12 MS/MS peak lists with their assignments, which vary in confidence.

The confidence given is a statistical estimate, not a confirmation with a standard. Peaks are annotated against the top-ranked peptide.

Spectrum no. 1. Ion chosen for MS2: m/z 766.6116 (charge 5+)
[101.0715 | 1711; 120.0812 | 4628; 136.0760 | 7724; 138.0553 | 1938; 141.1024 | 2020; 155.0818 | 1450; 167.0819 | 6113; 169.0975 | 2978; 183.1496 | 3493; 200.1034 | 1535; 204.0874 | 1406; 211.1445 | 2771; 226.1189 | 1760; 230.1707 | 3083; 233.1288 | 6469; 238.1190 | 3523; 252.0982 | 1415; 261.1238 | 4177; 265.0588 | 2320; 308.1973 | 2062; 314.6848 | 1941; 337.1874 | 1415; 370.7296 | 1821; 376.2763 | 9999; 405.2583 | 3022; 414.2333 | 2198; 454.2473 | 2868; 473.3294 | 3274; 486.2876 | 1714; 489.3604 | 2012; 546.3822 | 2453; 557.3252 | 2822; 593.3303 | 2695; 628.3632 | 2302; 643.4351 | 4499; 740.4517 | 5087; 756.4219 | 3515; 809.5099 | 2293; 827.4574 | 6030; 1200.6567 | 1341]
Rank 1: no reliable match

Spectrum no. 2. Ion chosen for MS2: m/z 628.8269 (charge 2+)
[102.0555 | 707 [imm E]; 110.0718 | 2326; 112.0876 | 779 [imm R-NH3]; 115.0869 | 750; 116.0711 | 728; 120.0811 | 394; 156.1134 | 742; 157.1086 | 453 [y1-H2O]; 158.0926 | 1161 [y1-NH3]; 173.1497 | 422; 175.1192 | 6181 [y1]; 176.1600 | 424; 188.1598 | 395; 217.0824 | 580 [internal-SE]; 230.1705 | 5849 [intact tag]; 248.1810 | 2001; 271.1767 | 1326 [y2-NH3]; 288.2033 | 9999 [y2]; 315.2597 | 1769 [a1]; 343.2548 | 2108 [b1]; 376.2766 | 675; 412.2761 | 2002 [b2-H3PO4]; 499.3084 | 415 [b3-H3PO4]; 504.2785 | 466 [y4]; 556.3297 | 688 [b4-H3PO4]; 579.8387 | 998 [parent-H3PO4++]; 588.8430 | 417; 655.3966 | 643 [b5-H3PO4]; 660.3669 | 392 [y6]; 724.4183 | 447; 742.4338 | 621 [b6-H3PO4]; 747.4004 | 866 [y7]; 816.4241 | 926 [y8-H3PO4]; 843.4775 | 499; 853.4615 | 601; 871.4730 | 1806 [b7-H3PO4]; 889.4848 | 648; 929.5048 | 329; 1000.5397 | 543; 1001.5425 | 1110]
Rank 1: [TMT6plex]-LS[Phospho]SGVSEIR
Match probability: 0.98
Explained intensity: 75% | Residues the ladder does not order: G4-V5, S6-E7

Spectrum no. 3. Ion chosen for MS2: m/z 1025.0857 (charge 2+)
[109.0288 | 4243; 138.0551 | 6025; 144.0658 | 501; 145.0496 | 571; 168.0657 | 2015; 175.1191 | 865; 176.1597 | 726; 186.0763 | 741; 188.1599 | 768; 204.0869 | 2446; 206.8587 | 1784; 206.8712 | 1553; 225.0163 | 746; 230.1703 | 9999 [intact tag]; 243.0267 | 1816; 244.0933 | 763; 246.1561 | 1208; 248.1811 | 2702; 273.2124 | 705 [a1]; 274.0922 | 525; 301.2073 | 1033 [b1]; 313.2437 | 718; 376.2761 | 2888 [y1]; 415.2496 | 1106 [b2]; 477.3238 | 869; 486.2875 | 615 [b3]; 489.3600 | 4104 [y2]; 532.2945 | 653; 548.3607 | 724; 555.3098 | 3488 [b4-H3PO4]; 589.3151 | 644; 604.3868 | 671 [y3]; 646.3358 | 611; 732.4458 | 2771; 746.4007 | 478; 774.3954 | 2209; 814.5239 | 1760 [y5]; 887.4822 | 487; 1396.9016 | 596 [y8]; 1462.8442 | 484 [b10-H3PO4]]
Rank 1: [TMT6plex]-ANAS[Phospho]PQK[TMT6plex]PLDLK[TMT6plex]
Match probability: 0.99
Explained intensity: 41% | Residues the ladder does not order: P5-K7, P8-L9

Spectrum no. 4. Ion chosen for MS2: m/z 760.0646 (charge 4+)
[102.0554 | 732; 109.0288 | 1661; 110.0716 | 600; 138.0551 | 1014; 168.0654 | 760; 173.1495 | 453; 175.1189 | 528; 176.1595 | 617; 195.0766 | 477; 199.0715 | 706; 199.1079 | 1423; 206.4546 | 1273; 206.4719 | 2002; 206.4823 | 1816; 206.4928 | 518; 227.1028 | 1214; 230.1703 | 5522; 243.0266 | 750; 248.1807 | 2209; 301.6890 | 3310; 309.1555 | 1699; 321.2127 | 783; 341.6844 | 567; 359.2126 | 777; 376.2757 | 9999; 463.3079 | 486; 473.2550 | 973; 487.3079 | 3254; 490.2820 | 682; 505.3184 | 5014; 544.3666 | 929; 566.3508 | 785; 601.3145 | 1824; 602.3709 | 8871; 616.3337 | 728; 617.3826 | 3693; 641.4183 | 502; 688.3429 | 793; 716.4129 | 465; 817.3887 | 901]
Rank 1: no reliable match

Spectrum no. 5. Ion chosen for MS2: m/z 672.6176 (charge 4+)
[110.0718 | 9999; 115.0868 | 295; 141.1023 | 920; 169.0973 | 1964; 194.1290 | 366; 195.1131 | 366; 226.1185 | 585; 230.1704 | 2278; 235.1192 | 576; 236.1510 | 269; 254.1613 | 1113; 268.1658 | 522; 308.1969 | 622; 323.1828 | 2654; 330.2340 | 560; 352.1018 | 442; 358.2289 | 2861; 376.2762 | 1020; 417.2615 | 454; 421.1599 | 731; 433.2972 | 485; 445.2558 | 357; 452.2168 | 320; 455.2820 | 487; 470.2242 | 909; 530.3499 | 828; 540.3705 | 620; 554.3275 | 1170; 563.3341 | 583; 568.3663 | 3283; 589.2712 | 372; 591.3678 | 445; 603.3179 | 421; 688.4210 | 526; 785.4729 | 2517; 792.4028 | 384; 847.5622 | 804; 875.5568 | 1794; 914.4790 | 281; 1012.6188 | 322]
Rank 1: no confident match

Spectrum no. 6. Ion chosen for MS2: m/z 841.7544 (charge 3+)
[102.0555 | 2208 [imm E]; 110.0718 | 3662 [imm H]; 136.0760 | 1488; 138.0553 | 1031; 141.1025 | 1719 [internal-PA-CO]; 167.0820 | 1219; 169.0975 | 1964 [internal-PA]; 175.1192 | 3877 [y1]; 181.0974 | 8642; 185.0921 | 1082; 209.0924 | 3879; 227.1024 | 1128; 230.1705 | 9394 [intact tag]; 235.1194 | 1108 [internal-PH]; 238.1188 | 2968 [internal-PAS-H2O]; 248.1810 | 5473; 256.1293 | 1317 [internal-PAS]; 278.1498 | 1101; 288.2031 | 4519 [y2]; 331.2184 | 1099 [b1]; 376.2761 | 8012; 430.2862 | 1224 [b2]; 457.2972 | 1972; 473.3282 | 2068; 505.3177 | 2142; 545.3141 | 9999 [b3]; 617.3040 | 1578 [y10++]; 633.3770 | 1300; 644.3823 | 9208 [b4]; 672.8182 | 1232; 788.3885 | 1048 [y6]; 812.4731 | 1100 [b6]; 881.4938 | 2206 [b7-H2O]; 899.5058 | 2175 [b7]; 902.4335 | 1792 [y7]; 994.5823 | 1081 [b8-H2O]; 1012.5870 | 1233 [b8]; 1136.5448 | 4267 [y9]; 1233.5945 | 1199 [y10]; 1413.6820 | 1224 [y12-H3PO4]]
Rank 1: [TMT6plex]-TVDVPASLPT[Phospho]PPHNNQEELR
Match probability: 0.99
Explained intensity: 64% | Residues the ladder does not order: P5-A6, P9-T10, P12-H13, N15-E18

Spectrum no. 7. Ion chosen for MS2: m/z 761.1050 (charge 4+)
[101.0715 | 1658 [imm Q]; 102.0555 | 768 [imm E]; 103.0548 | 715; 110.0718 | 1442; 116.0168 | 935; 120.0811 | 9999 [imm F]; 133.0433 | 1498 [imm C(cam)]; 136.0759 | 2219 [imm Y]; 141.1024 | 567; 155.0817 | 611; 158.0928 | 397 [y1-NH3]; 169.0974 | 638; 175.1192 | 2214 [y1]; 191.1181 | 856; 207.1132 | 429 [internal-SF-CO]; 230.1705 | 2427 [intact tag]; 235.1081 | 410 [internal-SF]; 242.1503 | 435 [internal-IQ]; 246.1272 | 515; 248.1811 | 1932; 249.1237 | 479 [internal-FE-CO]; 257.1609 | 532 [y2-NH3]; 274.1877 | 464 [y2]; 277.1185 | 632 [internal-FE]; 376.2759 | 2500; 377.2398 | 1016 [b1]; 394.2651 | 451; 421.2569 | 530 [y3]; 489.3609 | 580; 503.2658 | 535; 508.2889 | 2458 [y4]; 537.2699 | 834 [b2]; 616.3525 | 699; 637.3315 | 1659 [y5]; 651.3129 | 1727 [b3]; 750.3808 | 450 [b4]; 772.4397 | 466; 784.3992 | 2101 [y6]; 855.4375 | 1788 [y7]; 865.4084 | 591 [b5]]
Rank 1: [TMT6plex]-FC[Carbamidomethyl]NVDDDELREYC[Carbamidomethyl]IQAFESFVR
Match probability: 0.99
Explained intensity: 74% | Residues the ladder does not order: D6-Q15

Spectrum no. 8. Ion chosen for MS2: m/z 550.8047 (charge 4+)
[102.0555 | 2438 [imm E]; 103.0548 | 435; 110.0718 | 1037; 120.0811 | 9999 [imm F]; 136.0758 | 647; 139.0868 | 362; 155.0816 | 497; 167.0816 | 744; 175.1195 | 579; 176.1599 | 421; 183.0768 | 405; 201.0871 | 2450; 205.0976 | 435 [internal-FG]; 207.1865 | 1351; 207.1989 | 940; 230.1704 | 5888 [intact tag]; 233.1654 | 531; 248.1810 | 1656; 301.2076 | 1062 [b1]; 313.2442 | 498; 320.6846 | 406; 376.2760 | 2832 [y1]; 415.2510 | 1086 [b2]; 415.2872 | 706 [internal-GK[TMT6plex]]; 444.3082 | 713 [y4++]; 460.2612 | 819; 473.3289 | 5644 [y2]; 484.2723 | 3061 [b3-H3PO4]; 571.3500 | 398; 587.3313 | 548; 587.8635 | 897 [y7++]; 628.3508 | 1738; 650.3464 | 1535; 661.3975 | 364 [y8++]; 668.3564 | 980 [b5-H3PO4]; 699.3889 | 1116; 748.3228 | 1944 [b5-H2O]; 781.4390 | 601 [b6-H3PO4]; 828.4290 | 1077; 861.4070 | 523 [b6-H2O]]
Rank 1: [TMT6plex]-ANS[Phospho]PSLFGTEGK[TMT6plex]PK[TMT6plex]
Match probability: 0.99
Explained intensity: 66% | Residues the ladder does not order: S3-L6, G8-E10, G11-K12

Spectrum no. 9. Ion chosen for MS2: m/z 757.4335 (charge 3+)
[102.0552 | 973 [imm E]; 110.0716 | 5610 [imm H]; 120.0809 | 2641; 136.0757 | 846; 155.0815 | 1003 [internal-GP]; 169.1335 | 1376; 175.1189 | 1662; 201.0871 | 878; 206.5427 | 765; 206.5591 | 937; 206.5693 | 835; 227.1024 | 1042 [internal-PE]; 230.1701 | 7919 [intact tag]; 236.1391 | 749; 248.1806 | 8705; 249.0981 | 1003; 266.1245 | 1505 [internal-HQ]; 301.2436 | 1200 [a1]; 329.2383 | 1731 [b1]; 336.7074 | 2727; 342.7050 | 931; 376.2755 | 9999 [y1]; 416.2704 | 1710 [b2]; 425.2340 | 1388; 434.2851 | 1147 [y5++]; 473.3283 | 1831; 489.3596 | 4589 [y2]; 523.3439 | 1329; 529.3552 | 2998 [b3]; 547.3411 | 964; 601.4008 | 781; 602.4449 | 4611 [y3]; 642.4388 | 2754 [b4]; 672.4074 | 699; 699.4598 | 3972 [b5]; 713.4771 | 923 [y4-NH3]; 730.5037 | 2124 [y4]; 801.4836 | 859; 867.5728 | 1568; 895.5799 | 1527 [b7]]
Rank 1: [TMT6plex]-VSLLGPVTT[Phospho]PEHQLLK[TMT6plex]
Match probability: 0.75
Lower-ranked matches: [TMT6plex]-VSLLGPVT[Phospho]TPEHQLLK[TMT6plex], 0.20

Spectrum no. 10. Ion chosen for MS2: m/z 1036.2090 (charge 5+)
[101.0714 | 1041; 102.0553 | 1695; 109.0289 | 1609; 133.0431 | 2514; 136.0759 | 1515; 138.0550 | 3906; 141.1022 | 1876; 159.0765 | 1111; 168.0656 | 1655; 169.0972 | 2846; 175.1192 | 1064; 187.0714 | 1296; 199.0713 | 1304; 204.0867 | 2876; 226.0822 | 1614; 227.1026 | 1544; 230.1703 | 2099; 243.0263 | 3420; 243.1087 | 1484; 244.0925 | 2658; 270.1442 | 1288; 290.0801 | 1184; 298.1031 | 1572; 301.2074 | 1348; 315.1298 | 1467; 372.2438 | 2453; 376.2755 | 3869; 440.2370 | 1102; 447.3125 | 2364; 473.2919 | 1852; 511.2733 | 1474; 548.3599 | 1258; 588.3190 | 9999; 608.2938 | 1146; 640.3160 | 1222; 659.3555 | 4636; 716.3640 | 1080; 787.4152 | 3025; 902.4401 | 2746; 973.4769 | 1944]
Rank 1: unknown

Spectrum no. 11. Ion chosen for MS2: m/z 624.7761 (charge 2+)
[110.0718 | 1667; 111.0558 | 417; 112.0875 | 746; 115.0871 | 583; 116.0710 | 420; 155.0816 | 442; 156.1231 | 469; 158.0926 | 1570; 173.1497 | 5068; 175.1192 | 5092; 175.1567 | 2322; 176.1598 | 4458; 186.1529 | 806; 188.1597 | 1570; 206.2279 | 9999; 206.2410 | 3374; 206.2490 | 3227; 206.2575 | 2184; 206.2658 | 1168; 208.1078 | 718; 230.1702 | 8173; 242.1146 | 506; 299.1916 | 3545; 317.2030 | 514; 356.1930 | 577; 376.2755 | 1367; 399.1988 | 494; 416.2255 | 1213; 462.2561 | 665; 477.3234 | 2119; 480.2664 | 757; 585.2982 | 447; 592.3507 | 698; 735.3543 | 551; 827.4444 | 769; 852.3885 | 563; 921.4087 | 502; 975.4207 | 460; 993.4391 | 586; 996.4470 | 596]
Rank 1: unknown

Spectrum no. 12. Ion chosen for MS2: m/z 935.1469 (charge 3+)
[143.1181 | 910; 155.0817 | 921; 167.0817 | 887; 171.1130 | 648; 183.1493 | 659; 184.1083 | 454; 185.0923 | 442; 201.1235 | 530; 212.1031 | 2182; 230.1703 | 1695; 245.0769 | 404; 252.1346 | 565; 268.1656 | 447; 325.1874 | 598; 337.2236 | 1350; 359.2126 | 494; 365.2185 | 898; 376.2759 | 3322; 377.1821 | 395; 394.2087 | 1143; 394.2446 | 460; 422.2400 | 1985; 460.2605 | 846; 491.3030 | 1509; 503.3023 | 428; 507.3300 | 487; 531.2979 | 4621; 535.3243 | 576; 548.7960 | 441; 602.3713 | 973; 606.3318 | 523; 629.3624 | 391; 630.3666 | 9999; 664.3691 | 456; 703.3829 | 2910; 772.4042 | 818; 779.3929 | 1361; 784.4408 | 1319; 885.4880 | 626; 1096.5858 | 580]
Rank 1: no peptide assigned

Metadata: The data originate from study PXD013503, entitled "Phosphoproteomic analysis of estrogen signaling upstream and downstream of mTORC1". Derived from Homo sapiens. Recorded on Q Exactive.